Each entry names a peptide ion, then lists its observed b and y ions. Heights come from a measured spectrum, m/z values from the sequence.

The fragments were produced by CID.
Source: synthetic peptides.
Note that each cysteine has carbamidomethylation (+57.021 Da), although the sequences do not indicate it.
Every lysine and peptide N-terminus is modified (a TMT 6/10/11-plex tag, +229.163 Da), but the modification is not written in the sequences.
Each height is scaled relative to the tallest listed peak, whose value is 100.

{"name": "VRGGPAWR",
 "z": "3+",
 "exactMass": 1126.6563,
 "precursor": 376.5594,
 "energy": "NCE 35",
 "MZ": [175.119,181.103,216.621,243.174,265.148,271.684,293.658,300.195,322.169,329.239,348.721,361.198,384.240,400.220,432.235,477.280,485.340,529.288,542.361,586.310,599.383,643.331,696.435,767.473,799.432],
 "height": [60,6,1,46,81,9,11,19,5,27,22,82,83,8,74,87,100,62,3,15,1,27,3,21,1],
 "label": ["y1","y2^2","y3^2","b2^2","y4^2","b3^2","y5^2","b4^2","y6^2","b1","b5^2","y2","b6^2","y7^2","y3","b7^2","b2","y4","b3","y5","b4","y6","b5","b6","y7"]}

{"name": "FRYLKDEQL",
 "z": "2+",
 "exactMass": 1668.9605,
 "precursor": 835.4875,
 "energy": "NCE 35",
 "MZ": [533.340,583.876,641.390,705.911,769.940,809.487,861.488,974.572,1137.635],
 "height": [2,3,100,10,10,1,2,1,3],
 "label": ["b2","b5^2","b6^2","b7^2","b8^2","b4","y5","y6","y7"]}

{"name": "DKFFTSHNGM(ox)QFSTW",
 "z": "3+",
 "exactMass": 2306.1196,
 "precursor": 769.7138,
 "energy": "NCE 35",
 "MZ": [306.145,345.197,393.177,498.800,540.245,549.323,592.839,656.275,661.369,668.304,702.455,718.390,729.809,746.901,803.343,815.339,820.419,872.361,884.448,957.982,981.972,986.404,1001.498,1052.022],
 "height": [14,8,3,19,5,11,11,38,35,100,49,51,5,24,3,3,49,8,68,78,11,5,43,11],
 "label": ["y2","b1","y3","b4^2","y4","b5^2","b6^2","y11^2","b7^2","y5","b2","b8^2","y12^2","b9^2","y13^2","y6","b10^2","y7","b11^2","b12^2","y14^2","y8","b13^2","b14^2"]}

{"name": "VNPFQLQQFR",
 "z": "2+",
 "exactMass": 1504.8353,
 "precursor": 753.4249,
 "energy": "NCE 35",
 "MZ": [322.187,329.239,346.198,443.282,450.246,532.288,540.334,578.305,589.309,687.403,691.389,815.461,819.447,928.545,966.516,1056.604,1063.568,1177.611,1184.662,1331.731],
 "height": [3,37,2,57,5,2,5,11,2,19,18,45,14,26,9,21,100,99,12,11],
 "label": ["y2","b1","y5^2","b2","y3","y8^2","b3","y4","y9^2","b4","y5","b5","y6","b6","y7","b7","y8","y9","b8","b9"]}

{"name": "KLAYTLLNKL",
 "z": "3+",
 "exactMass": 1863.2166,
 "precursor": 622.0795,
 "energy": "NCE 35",
 "MZ": [245.184,294.218,350.760,358.747,386.278,465.813,467.810,489.360,518.334,547.345,574.876,582.863,587.428,603.403,631.418,688.439,700.512,716.487,771.549,829.571,930.619,934.613,1035.660,1093.682,1148.744,1164.719,1261.828,1277.803,1375.871],
 "height": [1,10,17,2,64,2,41,25,92,10,100,2,9,89,43,38,5,65,7,25,22,7,6,13,5,4,3,3,1],
 "label": ["y2^2","b1^2","b2^2","y4^2","b3^2","y6^2","b4^2","y2","b5^2","y7^2","b6^2","y8^2","b1","y3","b7^2","b8^2","b2","y4","b3","y5","y6","b4","b5","y7","b6","y8","b7","y9","b8"]}

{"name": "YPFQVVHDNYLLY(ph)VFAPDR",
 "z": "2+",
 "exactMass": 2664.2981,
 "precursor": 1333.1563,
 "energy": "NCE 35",
 "MZ": [387.199,393.234,458.236,490.286,587.289,605.304,637.355,704.373,725.842,746.875,765.413,803.417,851.885,859.959,864.482,947.402,963.550,981.474,1014.983,1031.008,1060.486,1088.517,1100.609,1104.542,1137.043,1140.061,1173.570,1188.587,1215.636,1246.100,1450.677,1492.742,1565.704,1605.826,1702.762,1718.910,1801.831,1900.899,1961.940],
 "height": [13,14,9,4,2,12,7,5,1,2,28,15,4,12,34,15,61,4,3,14,18,15,34,10,46,17,47,23,100,24,66,15,28,31,31,22,12,6,6],
 "label": ["y3","b1","y4","b2","y9^2","y5","b3","y6","y11^2","b10^2","b4","b11^2","y13^2","b12^2","b5","y7","b6","b13^2","y16^2","b14^2","y8","y17^2","b7","b15^2","y18^2","b16^2","y9","b17^2","b8","b18^2","y11","b10","y12","b11","y13","b12","y14","y15","b13"]}